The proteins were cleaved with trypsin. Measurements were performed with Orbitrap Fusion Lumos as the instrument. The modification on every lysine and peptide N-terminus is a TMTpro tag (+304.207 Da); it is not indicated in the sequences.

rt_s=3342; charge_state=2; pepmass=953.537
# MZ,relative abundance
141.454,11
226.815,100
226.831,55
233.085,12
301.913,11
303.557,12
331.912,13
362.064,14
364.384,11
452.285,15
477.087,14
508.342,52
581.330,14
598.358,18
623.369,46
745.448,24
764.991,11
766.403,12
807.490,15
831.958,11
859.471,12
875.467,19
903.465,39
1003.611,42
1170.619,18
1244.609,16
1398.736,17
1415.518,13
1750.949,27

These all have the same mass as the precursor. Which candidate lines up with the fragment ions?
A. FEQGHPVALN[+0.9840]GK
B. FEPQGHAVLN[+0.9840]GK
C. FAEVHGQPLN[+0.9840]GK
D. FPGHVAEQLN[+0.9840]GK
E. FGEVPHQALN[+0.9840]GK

Answer: A (FEQGHPVALN[+0.9840]GK).

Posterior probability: 99%
Interpreted peaks: 452.285 = b1; 508.342 = y2; 581.330 = b2; 623.369 = y3; 766.403 = b4; 807.490 = y5; 875.467 = a5; 903.465 = b5; 1003.611 = y7; 1170.619 = b8; 1398.736 = b10